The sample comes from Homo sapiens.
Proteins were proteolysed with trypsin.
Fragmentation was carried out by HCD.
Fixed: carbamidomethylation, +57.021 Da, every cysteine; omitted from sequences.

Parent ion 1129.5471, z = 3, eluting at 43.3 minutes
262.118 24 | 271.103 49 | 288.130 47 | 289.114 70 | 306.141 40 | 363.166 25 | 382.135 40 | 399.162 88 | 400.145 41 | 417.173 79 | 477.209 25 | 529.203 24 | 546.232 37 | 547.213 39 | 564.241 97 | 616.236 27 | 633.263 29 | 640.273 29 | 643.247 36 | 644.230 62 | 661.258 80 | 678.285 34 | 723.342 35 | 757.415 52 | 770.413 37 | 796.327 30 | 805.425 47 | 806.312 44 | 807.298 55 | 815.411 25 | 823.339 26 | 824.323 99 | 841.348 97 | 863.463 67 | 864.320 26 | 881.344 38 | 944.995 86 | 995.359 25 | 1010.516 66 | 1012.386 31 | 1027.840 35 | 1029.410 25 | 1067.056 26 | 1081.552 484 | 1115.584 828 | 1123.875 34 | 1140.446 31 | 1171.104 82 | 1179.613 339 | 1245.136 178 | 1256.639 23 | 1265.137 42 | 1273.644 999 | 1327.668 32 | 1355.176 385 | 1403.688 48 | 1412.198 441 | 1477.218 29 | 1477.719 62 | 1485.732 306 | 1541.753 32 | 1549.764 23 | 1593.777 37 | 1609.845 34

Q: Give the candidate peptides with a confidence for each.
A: SNSQFNYGMQPLMYSVQEALNARPWWIR, 0.99

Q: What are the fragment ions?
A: 262.118 internal FN; 271.103 b3-18; 289.114 b3; 363.166 internal SQF; 399.162 b4-18; 400.145 b4-17; 417.173 b4; 477.209 internal NSQF; 546.232 b5-18; 547.213 b5-17; 564.241 b5; 661.258 b6-17; 678.285 b6; 757.415 y5; 770.413 y12^2+; 823.339 b7-18; 824.323 b7-17; 841.348 b7; 863.463 y14^2+; 881.344 b8-17; 944.995 y15^2+; 1010.516 y16^2+; 1012.386 b9-17; 1029.410 b9; 1067.056 y17^2+; 1115.584 y18^2+; 1123.875 precursor-17^3+; 1140.446 b10-17; 1171.104 y19-17^2+; 1179.613 y19^2+; 1245.136 y20^2+; 1265.137 y21-17^2+; 1273.644 y21^2+; 1355.176 y22^2+; 1403.688 y23-17^2+; 1412.198 y23^2+; 1477.218 y24-17^2+; 1477.719 y24-17^2+ isotope; 1485.732 y24^2+; 1549.764 y25^2+